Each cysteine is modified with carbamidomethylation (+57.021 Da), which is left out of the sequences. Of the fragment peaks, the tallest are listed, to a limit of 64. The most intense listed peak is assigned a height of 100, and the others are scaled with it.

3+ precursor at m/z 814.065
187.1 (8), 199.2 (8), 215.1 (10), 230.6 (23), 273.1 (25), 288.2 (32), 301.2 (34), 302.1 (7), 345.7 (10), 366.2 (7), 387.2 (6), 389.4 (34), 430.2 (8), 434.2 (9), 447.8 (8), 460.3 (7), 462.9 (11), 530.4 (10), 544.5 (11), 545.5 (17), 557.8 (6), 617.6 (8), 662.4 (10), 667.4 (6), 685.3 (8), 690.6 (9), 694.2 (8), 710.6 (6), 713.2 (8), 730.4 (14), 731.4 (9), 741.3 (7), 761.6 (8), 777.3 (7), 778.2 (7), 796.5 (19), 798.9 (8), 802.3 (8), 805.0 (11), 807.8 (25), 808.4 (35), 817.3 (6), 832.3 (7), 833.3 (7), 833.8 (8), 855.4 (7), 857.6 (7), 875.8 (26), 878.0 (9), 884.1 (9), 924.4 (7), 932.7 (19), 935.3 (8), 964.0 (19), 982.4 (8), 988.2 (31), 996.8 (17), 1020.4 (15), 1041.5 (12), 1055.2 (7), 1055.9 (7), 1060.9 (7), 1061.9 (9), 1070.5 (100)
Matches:
#1 RDMTLIHGYFGSTQ[Deamidated]GLSDELAK [0.65]
Peak assignments: 230.6 = y4++ | 288.2 = y5++ | 434.2 = b7++ | 460.3 = y4 | 462.9 = b8++ | 544.5 = b9++ | 662.4 = y6 | 730.4 = b6 | 805.0 = b14++ | 808.4 = p-H2O+++ | 832.3 = y8 | 1070.5 = b9-NH3

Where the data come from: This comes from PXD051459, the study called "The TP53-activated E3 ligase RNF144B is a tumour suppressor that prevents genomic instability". The specimen is from Mus musculus. The study asks which proteins the TP53 target E3 ubiquitin ligase RNF144B controls during suppression of transformation. Oncogene-expressing (E1A and HRas G12V) mouse embryonic fibroblasts carrying a control shRNA against Renilla luciferase or an shRNA against Rnf144b were compared by label-free steady-state proteomics in three biological replicates each. Sample conditions: material: oncogene-expressing (E1A, HRas G12V) mouse embryonic fibroblasts; genotype: Rnf144b knockdown (shRNA); medium: DMEM with 10% FBS. Digestion was done with trypsin. Tandem mass spectra were obtained on Orbitrap Eclipse by means of HCD fragmentation. Low-resolution MS/MS; allow 0.5 m/z on fragment masses.